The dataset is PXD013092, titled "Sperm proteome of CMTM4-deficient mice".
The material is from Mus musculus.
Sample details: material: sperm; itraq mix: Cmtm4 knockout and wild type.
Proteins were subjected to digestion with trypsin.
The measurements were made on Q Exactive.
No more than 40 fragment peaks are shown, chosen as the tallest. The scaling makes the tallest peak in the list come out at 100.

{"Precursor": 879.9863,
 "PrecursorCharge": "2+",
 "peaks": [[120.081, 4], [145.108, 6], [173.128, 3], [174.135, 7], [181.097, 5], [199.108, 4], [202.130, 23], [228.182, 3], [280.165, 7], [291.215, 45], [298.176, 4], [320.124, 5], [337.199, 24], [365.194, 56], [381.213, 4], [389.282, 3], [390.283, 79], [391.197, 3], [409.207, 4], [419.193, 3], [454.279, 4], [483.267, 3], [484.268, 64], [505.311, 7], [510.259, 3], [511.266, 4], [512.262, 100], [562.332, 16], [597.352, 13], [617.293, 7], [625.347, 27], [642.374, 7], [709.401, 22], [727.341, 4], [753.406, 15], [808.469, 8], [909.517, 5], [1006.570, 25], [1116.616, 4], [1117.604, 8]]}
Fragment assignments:
291.215: y1 +K(itraq4)
390.283: y2 +V
505.311: y3 +D
562.332: y4 +G
709.401: y5 +F
808.469: y6 +V
909.517: y7 +T
1006.570: y8 +P
202.130: b1 +(itraq4)-G
365.194: b2 +Y
512.262: b3 +F
625.347: b4 +I
753.406: b5 +Q
1116.616: y9-H2O
1117.604: y9-NH3
174.135: a1
337.199: a2
484.268: a3
597.352: a4
181.097: internal PT-H2O
199.108: internal PT
280.165: internal PTV-H2O
298.176: internal PTV
320.124: internal FGD
419.193: internal VFGD
617.293: internal PTVFGD
120.081: F immonium
145.108: whole tag
Potential peptides: {"(itraq4)-GYFIQPTVFGDVK(itraq4)": 0.99}
Theoretical neutral mass: 1757.9596 Da | Precursor mass error: -0.9 ppm | Matched intensity: 93% | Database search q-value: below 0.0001 | Order not shown by the fragments: none